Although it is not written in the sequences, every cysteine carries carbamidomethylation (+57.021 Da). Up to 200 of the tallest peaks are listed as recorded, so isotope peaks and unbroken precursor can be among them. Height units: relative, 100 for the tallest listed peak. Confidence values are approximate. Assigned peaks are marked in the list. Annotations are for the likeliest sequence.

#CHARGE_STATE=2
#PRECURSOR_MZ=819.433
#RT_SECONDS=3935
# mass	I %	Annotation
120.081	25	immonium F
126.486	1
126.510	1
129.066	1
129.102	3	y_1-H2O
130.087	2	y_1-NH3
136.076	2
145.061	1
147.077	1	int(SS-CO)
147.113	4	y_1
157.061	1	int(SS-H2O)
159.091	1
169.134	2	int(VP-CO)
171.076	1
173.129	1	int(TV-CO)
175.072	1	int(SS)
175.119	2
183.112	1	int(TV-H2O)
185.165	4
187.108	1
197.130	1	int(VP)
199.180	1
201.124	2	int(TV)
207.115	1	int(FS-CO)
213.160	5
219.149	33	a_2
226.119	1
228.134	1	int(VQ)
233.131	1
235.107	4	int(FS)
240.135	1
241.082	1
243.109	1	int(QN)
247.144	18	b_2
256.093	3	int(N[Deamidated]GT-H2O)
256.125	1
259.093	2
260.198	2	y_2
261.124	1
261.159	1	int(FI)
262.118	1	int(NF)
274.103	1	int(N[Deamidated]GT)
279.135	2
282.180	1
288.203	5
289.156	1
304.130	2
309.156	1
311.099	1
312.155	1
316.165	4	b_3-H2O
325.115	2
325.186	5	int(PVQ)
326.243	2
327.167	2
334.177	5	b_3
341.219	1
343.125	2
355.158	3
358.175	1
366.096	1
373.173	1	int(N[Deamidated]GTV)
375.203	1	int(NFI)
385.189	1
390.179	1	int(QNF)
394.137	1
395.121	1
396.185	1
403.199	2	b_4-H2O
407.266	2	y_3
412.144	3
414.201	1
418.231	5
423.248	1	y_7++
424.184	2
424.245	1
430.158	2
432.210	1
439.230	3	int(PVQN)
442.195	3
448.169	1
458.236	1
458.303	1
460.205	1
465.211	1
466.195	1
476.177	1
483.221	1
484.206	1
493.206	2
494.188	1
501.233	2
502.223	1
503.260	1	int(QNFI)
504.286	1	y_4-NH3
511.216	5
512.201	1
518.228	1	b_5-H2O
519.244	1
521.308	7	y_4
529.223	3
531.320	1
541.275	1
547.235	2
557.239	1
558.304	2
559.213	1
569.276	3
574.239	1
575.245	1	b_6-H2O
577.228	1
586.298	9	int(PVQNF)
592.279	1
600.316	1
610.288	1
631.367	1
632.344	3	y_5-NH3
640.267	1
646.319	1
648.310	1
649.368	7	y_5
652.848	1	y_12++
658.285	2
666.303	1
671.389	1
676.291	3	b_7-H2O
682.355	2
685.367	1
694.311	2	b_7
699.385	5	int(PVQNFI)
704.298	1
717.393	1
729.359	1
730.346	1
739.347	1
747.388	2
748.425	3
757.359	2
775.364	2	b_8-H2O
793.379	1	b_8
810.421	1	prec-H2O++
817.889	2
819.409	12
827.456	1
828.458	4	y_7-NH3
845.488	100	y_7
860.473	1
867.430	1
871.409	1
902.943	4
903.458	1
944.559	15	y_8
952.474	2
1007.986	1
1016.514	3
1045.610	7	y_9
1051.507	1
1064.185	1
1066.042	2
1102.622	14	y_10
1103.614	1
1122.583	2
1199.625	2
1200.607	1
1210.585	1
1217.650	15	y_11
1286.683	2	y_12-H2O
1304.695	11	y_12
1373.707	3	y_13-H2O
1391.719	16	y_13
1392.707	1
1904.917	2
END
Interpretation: VFSSN[Deamidated]GTVPVQNFIK
Chance of being right: 99%
Modifications: deamidation on N5; Monoisotopic mass: 1636.8461 Da; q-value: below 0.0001; Source protein: FAD-dependent oxidoreductase 2 FAD-binding domain-containing protein (SMACR_03624, A0A8S8ZZ36); Species: Sordaria macrospora

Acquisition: organism=Sordaria macrospora. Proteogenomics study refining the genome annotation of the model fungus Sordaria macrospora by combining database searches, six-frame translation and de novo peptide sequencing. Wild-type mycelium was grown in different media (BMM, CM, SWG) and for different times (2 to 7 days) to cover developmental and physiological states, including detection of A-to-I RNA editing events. Experimental condition: strain: R19027 (wild type); genotype: wild type; genome: PRJNA391581; material: mycelium; time: 7 days; medium: BMM liquid medium; method: trypsin digestion, pH 8. Cleaved with trypsin.